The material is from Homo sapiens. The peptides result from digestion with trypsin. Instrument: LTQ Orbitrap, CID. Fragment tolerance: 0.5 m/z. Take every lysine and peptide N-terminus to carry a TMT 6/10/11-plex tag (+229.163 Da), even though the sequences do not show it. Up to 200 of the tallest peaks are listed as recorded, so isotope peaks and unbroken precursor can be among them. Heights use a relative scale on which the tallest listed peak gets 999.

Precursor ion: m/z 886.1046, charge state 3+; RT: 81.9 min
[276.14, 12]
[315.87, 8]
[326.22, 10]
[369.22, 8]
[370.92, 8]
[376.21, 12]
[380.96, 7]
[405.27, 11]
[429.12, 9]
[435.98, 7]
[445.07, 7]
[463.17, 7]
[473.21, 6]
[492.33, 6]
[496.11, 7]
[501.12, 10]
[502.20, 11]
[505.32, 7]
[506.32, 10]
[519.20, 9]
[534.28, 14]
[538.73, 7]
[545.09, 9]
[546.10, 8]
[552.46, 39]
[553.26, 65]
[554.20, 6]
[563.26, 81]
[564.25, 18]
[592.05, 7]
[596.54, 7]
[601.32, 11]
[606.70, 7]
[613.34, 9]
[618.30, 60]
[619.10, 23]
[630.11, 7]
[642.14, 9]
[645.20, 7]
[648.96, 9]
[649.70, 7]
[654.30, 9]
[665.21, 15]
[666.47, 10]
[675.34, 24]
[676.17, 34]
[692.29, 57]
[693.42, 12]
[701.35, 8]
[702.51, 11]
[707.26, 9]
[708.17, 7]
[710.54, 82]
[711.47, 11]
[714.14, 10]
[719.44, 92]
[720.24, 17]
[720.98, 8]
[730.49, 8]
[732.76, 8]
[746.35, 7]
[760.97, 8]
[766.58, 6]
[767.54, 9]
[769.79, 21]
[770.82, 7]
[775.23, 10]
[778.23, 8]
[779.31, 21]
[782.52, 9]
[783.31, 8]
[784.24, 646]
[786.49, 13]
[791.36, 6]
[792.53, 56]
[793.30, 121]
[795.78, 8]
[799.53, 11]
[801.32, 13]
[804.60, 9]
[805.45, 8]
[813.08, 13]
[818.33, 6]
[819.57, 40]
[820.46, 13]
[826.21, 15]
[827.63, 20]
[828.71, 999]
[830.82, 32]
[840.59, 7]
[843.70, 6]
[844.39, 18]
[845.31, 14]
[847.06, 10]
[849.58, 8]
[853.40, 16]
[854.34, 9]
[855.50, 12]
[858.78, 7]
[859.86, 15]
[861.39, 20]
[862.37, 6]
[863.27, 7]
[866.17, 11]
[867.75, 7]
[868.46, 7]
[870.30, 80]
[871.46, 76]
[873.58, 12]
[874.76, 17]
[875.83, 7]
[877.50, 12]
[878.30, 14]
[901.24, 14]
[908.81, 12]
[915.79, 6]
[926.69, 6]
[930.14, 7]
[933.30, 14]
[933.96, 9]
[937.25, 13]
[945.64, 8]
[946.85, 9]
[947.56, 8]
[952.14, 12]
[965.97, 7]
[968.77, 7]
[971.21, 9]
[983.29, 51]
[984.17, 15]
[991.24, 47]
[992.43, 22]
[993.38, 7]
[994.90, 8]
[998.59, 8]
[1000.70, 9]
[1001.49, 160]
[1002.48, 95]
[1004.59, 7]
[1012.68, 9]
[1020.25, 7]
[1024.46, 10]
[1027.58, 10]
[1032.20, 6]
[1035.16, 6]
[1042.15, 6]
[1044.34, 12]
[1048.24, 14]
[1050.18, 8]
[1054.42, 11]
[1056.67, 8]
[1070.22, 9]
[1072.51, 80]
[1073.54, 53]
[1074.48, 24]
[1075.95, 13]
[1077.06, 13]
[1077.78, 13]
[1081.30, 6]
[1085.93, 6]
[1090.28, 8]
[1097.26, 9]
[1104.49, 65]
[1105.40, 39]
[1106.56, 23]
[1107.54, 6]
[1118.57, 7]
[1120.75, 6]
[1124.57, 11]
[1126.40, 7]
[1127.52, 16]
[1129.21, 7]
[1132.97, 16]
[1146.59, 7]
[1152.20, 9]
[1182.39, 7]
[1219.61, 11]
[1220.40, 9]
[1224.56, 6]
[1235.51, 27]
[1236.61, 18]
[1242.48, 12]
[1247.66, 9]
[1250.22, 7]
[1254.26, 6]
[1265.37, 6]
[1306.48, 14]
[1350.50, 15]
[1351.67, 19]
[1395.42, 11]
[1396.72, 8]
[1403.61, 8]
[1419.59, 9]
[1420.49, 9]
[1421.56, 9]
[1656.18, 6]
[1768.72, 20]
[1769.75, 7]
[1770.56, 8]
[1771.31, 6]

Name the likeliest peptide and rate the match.
1. VDGETM[Oxidation]IIMDSFALPVEGTETR (confident)

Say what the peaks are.
563.26 is y5, 564.25 is y5 M+1, 618.30 is b9 2+, 675.34 is y6-NH3, 692.29 is y6, 693.42 is y6 M+1, 710.54 is b11-H2O 2+, 719.44 is b11 2+, 784.24 is b12-H2O 2+, 793.30 is b12 2+, 819.57 is b13-H2O 2+, 828.71 is b13 2+, 870.30 is y8-H2O, 1001.49 is y9, 1002.48 is y9 M+1, 1072.51 is y10, 1073.54 is y10 M+1, 1104.49 is b8, 1105.40 is b8 M+1, 1235.51 is b9, 1236.61 is b9 M+1, 1768.72 is b14, 1769.75 is b14 M+1

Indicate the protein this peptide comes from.
COP9 signalosome complex subunit 5 (COPS5, Q92905), residues 85 to 106.

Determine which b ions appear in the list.
b8, b9, b11, b12, b13 and b14.

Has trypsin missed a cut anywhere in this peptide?
The peptide contains none.

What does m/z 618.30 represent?
Peak m/z 618.30 -> b9 2+: the first 9 residues (VDGETMIIM), charge 2+.